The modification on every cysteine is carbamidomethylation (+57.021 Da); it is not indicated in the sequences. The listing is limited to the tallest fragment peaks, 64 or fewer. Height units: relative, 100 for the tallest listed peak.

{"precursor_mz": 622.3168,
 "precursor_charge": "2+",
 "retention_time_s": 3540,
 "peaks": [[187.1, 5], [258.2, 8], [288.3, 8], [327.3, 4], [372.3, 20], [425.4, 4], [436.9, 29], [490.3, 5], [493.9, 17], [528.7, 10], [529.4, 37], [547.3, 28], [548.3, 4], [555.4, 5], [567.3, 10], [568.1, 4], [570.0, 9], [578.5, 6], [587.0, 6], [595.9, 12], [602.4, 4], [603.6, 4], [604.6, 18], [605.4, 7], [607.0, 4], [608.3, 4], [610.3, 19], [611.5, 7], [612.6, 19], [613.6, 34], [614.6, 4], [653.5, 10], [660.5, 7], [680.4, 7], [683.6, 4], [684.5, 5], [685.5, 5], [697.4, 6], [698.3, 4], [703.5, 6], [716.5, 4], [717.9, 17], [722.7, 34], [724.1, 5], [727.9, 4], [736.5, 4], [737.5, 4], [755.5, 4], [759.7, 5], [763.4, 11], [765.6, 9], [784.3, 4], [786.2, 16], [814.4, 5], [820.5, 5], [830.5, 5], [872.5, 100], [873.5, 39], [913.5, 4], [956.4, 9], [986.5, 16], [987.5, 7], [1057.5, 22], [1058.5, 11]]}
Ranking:
* SVANPDLGSDLR, high
Elemental formula: C51H86N16O20 | Precursor mass error: -1.1 ppm | Backbone bonds with an ion: 7 of 11 | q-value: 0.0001 | Stretches of unproven order: S1-V2, P5-D6, S9-D10, L11-R12
What each peak is: 187.1: b2, 258.2: b3, 288.3: y2, 372.3: b4, 436.9: y8^2, 490.3: y4, 493.9: y9^2, 529.4: y10^2, 547.3: y5, 548.3: y5+i, 567.3: b6-17, 568.1: b6-17+i, 570.0: y11-18^2, 613.6: p-18^2, 660.5: y6, 680.4: b7-17, 697.4: b7, 872.5: y8, 873.5: y8+i, 956.4: b10, 986.5: y9, 987.5: y9+i, 1057.5: y10, 1058.5: y10+i

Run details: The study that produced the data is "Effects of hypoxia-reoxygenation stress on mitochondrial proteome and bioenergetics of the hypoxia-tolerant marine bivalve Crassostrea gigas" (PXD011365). Sample species: Magallana gigas. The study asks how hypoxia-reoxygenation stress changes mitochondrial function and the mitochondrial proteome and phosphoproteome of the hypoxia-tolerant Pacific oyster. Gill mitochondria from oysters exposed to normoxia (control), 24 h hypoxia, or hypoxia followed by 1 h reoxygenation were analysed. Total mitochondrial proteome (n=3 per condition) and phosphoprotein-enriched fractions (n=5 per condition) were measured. Sample details: material: gill mitochondria; extract: phosphoprotein-enriched mitochondrial proteins. For digestion, trypsin was used. Method used for fragmentation: CID. Fragment m/z values are accurate only to about 0.5.